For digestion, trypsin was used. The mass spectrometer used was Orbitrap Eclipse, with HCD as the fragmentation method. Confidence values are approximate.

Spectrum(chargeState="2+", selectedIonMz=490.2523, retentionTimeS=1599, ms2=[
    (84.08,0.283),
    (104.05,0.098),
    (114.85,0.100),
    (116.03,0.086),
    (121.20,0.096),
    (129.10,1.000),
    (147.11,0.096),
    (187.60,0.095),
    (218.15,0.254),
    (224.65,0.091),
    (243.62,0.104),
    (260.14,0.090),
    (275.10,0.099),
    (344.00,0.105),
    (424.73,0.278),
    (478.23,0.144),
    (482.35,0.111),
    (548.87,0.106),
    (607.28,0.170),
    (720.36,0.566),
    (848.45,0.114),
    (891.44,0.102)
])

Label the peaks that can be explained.
147.11,y1 +K
218.15,y2 +A
478.23,y4 +ME
607.28,y5 +E
720.36,y6 +L
848.45,y7 +K
424.73,y7++
260.14,b2 +MK
129.10,y1-H2O
84.08,imm(K-NH3)
104.05,imm(M)

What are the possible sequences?
MKLEMEAK 99%

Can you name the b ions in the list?
b2.